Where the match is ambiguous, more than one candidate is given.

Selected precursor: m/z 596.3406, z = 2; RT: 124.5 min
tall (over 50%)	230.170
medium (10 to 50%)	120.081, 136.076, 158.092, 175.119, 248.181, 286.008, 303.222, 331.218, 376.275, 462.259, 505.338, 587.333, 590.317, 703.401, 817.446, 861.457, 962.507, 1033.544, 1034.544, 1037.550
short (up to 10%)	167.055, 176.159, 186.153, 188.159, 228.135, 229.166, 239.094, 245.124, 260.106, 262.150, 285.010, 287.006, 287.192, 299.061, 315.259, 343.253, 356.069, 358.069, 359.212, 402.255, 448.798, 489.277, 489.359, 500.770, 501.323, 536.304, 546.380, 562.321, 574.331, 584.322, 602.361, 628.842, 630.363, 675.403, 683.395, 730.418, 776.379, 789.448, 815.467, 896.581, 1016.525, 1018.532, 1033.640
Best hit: (tmt)-TMQLNLSR
Chance of being right: 99%
Modified residues: a TMT 6/10/11-plex tag on the N-terminus | Theoretical neutral mass: 1190.6644 Da | Explained intensity: 49% | Backbone bonds with an ion: 7 of 7 | Species: Homo sapiens | Measured neutral mass: 1190.667 Da | Residues the ladder does not order: none
Peak labels: y1-17 158.092 | y1 175.119 | intact tag 230.170 | y2-17 245.124 | y2 262.150 | a1 303.222 | b1 331.218 | b2 462.259 | y4 489.277 | a3 562.321 | p-18^2+ 587.333 | b3 590.317 | y5 602.361 | a4 675.403 | b4 703.401 | y6 730.418 | a5 789.448 | b5 817.446 | y7 861.457

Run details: Sample species: Homo sapiens. Experimental condition: material: lung tissue; clinical group: never-smoker lung adenocarcinoma without EGFR or ALK alteration; extract: tryptic peptides, high-pH reversed-phase fraction, global proteome; fraction: 7. Proteins were proteolysed with trypsin. Mass spectrometer: Q Exactive. Fragmentation method: HCD.